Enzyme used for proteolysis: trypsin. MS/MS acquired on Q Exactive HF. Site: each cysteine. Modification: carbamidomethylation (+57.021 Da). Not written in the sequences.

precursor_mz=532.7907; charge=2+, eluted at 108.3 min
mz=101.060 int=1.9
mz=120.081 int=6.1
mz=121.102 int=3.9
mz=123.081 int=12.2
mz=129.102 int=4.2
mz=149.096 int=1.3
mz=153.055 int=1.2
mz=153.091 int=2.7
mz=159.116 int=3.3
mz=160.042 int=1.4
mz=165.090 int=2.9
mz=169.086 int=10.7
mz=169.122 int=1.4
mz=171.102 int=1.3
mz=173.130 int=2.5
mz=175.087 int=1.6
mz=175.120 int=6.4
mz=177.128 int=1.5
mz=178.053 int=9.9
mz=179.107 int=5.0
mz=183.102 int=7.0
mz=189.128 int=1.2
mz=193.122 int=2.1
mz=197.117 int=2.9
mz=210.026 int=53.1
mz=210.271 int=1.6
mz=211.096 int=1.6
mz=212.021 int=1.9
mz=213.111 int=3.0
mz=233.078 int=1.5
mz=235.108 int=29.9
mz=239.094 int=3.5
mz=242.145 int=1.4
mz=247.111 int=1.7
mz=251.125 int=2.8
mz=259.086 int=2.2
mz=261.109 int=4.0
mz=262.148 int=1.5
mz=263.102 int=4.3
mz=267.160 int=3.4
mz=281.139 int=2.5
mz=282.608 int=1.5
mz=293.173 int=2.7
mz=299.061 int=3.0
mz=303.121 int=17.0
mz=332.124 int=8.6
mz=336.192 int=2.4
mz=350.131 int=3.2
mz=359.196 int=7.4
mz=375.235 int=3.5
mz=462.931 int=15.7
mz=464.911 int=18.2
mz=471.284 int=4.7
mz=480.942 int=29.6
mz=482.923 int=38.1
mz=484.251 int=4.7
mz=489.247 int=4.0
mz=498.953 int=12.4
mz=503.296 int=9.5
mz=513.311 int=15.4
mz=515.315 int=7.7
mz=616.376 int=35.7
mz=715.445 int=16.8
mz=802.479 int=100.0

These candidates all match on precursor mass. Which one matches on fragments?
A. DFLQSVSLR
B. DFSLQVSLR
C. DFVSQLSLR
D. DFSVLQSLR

Candidate D. Counting the matched b and y ions gives 4 for A, 6 for B, 5 for C and 8 for D.

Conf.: 99%
Fragment ions: {"imm. F": 120.081, "y1": 175.120, "a2": 235.108, "b2": 263.102, "b3-H2O": 332.124, "b3": 350.131, "y3": 375.235, "y4": 503.296, "y5": 616.376, "y6": 715.445, "y7": 802.479}